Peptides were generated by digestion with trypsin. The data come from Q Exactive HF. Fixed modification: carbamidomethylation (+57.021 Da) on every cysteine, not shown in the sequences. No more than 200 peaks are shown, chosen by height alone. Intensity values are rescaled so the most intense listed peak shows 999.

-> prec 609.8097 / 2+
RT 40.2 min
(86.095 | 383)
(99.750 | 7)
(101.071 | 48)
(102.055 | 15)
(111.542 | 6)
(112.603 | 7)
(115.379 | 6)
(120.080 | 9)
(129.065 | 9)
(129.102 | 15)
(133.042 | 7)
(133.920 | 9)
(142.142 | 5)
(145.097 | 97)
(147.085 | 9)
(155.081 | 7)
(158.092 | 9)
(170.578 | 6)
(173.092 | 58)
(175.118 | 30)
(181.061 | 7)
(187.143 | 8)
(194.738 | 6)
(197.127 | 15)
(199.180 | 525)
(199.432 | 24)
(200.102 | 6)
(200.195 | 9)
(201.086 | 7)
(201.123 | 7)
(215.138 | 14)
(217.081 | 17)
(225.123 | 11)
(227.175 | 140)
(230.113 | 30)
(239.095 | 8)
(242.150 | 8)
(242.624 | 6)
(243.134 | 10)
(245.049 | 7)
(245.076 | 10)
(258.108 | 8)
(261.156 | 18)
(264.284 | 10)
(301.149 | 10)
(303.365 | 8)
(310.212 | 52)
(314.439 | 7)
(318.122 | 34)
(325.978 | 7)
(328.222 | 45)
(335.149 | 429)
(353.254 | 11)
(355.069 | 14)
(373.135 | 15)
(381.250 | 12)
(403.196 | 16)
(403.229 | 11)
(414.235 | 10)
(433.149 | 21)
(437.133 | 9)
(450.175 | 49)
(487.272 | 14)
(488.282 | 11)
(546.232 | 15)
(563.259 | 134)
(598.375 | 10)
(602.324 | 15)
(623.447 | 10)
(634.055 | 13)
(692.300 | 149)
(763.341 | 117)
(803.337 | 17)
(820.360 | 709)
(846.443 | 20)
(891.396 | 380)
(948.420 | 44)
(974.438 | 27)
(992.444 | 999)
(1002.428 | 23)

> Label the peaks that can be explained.
86.095 immonium L/I, 101.071 internal-AG-CO, 102.055 immonium E, 129.065 internal-AG, 133.042 immonium C(cam), 145.097 internal-TA-CO, 155.081 internal-TA-H2O, 158.092 y1-NH3, 173.092 internal-TA, 175.118 y1, 187.143 internal-IT-CO, 197.127 internal-IT-H2O, 199.180 a2, 200.102 internal-AGA, 201.086 internal-AE, 215.138 internal-IT, 225.123 internal-EL-H2O, 227.175 b2, 230.113 internal-TAG, 243.134 internal-EL, 258.108 internal-GAE, 301.149 internal-TAGA, 310.212 b3-H2O, 318.122 y2-NH3, 328.222 b3, 335.149 y2, 381.250 b4-H2O, 433.149 y3-NH3, 450.175 y3, 546.232 y4-NH3, 563.259 y4, 692.300 y5, 763.341 y6, 803.337 y7-NH3, 820.360 y7, 891.396 y8, 974.438 y9-H2O, 992.444 y9

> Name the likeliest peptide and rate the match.
LITAGAELDCR (very high, 99%)

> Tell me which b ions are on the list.
b2 and b3.